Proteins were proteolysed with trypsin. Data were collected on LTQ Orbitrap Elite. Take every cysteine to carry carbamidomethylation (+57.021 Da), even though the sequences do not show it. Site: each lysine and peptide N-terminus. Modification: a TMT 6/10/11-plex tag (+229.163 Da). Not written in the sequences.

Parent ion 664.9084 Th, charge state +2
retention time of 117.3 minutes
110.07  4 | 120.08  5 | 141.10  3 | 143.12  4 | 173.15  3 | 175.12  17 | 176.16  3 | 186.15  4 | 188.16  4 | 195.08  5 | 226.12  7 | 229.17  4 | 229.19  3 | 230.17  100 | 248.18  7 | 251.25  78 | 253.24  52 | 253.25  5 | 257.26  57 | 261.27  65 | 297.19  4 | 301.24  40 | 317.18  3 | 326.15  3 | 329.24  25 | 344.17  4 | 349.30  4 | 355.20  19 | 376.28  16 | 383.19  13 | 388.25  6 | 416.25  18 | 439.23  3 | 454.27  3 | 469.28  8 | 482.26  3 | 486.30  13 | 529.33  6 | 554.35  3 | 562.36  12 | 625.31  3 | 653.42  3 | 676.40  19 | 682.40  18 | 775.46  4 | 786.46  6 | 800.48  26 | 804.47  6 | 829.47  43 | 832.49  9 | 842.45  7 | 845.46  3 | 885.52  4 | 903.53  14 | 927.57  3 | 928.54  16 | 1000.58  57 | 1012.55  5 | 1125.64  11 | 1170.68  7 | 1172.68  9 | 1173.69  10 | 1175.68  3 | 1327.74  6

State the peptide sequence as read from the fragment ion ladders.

Precursor record: m/z 664.9084 | charge 2+ | neutral mass 1327.802 Da.

Here is the y series, read from the C-terminus and starting from water plus a proton (19.018):
y1 376.28: +357.26 = K(+229.16)
y2 562.36: +186.08 = W
y3 676.40: +114.04 = N
y4 775.46: +99.06 = V
y5 832.49: +57.03 = G
y6 903.53: +71.04 = A
y7 1000.58: +97.05 = P
MH+ - last y ion: 328.23 = V with the terminal +229.16

Starting from a proton (1.007), the b series reads from the N-terminus:
b1 329.24: +328.23 = V with the terminal +229.16
b(n) 554.35: +225.11 = a gap consistent with P + Q
b(n) 653.42: +99.07 = V
Last b ion to MH+ minus water: 657.38 = a gap, not read here

Record: peptide VPAGVNWK, matched; mass 1327.802 Da, calculated.

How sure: 99%
Fragment annotation: 376.28 is y1; 562.36 is y2; 676.40 is y3; 775.46 is y4; 832.49 is y5; 903.53 is y6; 1000.58 is y7; 329.24 is b1; 554.35 is b4; 653.42 is b5; 301.24 is a1; 226.12 is internal PAG; 439.23 is internal PAGVN; 625.31 is internal PAGVNW; 230.17 is tag ion